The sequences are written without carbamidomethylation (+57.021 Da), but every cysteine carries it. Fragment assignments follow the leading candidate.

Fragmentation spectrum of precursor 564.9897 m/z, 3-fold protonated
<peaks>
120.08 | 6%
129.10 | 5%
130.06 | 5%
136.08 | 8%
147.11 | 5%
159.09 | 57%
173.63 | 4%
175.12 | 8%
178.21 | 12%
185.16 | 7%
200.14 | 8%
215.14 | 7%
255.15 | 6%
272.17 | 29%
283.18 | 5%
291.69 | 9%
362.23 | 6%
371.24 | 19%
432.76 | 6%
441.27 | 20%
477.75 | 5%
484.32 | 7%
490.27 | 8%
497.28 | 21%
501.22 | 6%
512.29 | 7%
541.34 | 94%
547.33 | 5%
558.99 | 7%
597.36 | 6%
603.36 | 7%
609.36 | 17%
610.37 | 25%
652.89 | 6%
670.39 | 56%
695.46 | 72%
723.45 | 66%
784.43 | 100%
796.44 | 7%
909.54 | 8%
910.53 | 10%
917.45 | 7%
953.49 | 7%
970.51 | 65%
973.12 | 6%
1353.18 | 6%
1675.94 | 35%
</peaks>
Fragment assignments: 175.12 y1 +R; 272.17 y2 +P; 371.24 y3 +V; 484.32 y4 +L; 541.34 y5 +G; 670.39 y6 +E; 784.43 y7 +N; 970.51 y8 +W; 497.28 b4; 610.37 b5 +L; 723.45 b6 +L; 362.23 b6++; 909.54 b7 +W; 512.29 b8++ +N; 255.15 y2-NH3; 953.49 y8-NH3; 695.46 a6; 558.99 p-H2O+++; 159.09 imm(W)
Peptide: RKPDLLWNEGLVPR
How sure: secure, 99%
Formula: C77H125N23O20
Calculated mass: 1691.9471 Da
Matched intensity: 73%
Cleavages seen: 10 of 13
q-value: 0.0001
From protein: E3 ubiquitin-protein ligase (LOC113507692, A0A7E5WZW1)
Protein positions: 1706-1719
Organism: Trichoplusia ni
Measured neutral mass: 1691.947 Da
Residues whose order the peaks leave open: R1-D4

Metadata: Species listed for the study: Spodoptera frugiperda and Trichoplusia ni. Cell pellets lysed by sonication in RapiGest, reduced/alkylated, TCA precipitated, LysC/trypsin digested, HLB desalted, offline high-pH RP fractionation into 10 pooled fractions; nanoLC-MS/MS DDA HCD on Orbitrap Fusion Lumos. The sample: strain: High Five; material: cells; extract: tryptic peptides, high pH reversed-phase prefractionated; method: MaxQuant Andromeda peak list, HCD FTMS. Protease for the digest: trypsin. The software merged each recognised isotope cluster into one peak at charge 1.